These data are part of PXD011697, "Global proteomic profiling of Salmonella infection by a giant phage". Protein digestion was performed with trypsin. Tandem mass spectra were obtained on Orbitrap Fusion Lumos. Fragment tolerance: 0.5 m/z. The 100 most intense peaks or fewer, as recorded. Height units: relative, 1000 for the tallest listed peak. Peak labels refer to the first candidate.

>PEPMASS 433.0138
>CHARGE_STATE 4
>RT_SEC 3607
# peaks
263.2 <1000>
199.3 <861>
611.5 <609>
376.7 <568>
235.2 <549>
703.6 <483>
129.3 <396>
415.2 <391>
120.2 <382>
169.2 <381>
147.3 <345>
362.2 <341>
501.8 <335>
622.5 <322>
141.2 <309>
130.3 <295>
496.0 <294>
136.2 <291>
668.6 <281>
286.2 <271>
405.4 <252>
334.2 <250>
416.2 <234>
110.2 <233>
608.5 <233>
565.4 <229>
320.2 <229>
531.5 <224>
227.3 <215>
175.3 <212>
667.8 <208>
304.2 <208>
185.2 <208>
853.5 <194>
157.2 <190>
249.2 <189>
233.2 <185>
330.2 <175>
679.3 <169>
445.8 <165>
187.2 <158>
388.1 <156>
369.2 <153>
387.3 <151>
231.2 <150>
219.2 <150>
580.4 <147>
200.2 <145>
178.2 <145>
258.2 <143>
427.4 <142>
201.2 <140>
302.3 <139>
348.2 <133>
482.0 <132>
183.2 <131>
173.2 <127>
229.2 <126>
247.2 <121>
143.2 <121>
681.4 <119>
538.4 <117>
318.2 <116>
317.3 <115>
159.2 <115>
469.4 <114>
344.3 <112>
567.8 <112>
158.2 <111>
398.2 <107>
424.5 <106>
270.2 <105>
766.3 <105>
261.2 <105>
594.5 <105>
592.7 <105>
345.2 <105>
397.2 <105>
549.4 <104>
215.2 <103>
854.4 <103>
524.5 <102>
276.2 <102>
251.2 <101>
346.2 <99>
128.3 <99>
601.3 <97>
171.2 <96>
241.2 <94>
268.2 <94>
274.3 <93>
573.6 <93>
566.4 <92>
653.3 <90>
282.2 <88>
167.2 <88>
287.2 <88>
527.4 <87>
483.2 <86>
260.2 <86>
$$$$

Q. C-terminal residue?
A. Lysine, i.e. K.

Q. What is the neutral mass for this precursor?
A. 1728.026 Da, the result of (m/z minus 1.00728) times 4.

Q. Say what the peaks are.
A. 147.3: y1 +K; 260.2: y2 +I; 527.4: y5 +PGL; 853.5: y8 +GIR; 427.4: y8++; 496.0: y9++ +H; 531.5: y10++ +A; 611.5: y11++ +C[Carbamidomethyl]; 703.6: y13++ +AL; 501.8: y14+++ +P; 227.3: b2 +LI; 199.3: a2; 110.2: imm(H); 854.4: y8 M+1

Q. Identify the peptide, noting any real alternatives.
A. LIPALC[Carbamidomethyl]AHGIRPGLIK - 99%

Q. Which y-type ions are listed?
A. y1, y2, y5, y8, y9, y10, y11, y13 and y14.

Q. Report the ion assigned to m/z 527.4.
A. m/z 527.4 is due to y5, that is, the last 5 residues (PGLIK), charge 1+.

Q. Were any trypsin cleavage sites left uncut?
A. Missed sites: 0.